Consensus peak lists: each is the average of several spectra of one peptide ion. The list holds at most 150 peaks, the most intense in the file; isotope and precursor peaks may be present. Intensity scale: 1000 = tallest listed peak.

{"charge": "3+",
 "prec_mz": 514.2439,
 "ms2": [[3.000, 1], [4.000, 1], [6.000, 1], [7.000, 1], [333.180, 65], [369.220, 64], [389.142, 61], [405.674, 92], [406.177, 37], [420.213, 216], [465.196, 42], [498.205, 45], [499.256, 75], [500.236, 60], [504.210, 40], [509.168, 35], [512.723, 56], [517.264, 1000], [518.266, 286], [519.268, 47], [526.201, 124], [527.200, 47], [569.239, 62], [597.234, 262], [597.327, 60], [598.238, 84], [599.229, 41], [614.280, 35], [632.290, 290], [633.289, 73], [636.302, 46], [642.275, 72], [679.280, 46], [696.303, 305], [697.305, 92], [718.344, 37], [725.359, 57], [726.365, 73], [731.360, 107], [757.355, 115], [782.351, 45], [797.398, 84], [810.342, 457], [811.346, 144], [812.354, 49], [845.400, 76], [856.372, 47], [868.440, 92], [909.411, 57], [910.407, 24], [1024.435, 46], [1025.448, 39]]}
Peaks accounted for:
| m/z | ion |
|---|---|
| 333.180 | y_3 |
| 420.213 | y_4 |
| 517.264 | y_5 |
| 632.290 | y_6 |
| 731.360 | y_7 |
| 845.400 | y_8 |
| 389.142 | b_3 |
| 526.201 | b_4 |
| 597.234 | b_5 |
| 696.303 | b_6 |
| 810.342 | b_7 |
| 405.674 | b_7++ |
| 909.411 | b_8 |
| 1024.435 | b_9 |
| 499.256 | y_5-H2O |
| 500.236 | y_5-NH3 |
| 614.280 | y_6-H2O |
| 504.210 | b_9-NH3++ |
| 498.205 | a_4 |
| 569.239 | a_5 |
| 782.351 | a_7 |
| 406.177 | b_7++ isotope |
| 518.266 | y_5 isotope |
| 519.268 | y_5 2nd isotope |
| 527.200 | b_4 isotope |
| 598.238 | b_5 isotope |
| 633.289 | y_6 isotope |
| 697.305 | b_6 isotope |
| 811.346 | b_7 isotope |
| 812.354 | b_7 2nd isotope |
| 910.407 | b_8 isotope |
| 1025.448 | b_9 isotope |
ID: C(+57.02)EVHAVNVDPSGTR
Confidence: confident
Modifications: carbamidomethylation on C1; Elemental formula: C62H101N21O23S; Calculated monoisotopic mass: 1539.7100 Da; Explained intensity: 82%; Bond coverage: 9 of 13; Residues whose order the peaks leave open: C1-V3, G12-R14

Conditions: The sample was taken from Zea mays. Fragmentation method: CID.